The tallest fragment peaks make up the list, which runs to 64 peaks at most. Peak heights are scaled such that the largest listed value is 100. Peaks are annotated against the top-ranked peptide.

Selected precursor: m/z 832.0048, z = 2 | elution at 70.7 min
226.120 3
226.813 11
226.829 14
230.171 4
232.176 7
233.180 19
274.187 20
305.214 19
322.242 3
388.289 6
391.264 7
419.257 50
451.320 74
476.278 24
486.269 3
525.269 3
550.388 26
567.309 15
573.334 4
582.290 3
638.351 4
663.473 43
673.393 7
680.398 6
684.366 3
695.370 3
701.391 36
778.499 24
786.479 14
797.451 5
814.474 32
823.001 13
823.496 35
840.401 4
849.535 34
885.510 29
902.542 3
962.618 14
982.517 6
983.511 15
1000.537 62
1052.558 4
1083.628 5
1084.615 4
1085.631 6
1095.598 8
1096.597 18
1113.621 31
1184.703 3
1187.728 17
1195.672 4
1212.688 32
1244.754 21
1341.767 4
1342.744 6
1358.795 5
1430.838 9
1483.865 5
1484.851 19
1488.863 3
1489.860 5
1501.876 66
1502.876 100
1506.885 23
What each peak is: 226.120: int(PQ), 305.214: intact tag, 391.264: a1, 419.257: b1, 451.320: y1, 476.278: b2, 525.269: int(PQLAD), 550.388: y2, 573.334: b3, 638.351: int(PQLADL), 663.473: y3, 673.393: a4, 684.366: b4-17, 701.391: b4, 778.499: y4, 786.479: a5, 797.451: b5-17, 814.474: b5, 823.001: p-18(2+), 823.496: p-17(2+), 849.535: y5, 885.510: b6, 962.618: y6, 983.511: b7-17, 1000.537: b7, 1085.631: a8, 1096.597: b8-17, 1113.621: b8, 1187.728: y8, 1195.672: b9-17, 1212.688: b9, 1244.754: y9
Top candidate: [TMTpro]-NGPQLADLVK[TMTpro], 0.99
PTMs: a TMTpro tag on the N-terminus and a TMTpro tag on K10
Molecular formula: C62[13C]14H129N15[15N]4O21
Calculated mass: 1661.9962 Da
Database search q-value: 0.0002
Order not shown by the fragments: none

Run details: The proteins had been digested by trypsin. Source instrument: Orbitrap Fusion Lumos.